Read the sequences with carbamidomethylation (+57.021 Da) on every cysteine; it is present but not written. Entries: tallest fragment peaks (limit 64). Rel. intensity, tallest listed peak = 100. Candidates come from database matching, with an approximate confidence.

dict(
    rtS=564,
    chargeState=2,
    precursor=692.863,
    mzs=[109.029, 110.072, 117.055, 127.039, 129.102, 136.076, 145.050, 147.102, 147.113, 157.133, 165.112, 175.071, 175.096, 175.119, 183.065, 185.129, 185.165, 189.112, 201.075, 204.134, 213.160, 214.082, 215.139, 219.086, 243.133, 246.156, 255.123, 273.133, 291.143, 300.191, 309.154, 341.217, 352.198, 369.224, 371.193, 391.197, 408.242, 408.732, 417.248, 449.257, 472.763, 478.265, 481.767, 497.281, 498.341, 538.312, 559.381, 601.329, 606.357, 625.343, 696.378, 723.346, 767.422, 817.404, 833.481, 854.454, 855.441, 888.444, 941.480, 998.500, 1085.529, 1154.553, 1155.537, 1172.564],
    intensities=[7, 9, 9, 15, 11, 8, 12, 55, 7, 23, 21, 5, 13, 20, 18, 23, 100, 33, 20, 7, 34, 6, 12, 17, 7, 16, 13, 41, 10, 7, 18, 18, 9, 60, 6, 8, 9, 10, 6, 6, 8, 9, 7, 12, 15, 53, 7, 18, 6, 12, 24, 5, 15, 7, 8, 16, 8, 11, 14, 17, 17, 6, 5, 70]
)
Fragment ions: y1 at 175.119, y3 at 369.224, y4 at 497.281, y5 at 625.343, y6 at 696.378, y7 at 767.422, y8 at 854.454, y9 at 941.480, y10 at 998.500, y11 at 1085.529, y12 at 1172.564, b2 at 213.160, b3 at 300.191, b10 at 888.444, y3-17 at 352.198, y12-18 at 1154.553, y12-17 at 1155.537, a2 at 185.165, int(SS) at 175.071
Interpretation: VISSGSSAAQQPPR
Match confidence: 99%
PTMs: none
Formula: C57H97N19O21
Monoisotopic mass: 1383.7106 Da
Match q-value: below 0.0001
Protein: Dynein heavy chain (CHLRE_01g021950v5, A0A2K3E6A9)

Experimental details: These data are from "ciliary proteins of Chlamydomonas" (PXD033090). Sample origin: Chlamydomonas reinhardtii. Sample details: strain: 21gr (CC-1690, mt+); genotype: wild type; material: cilia. The digestion used trypsin. Mass spectrometer Q Exactive HF, fragmentation HCD.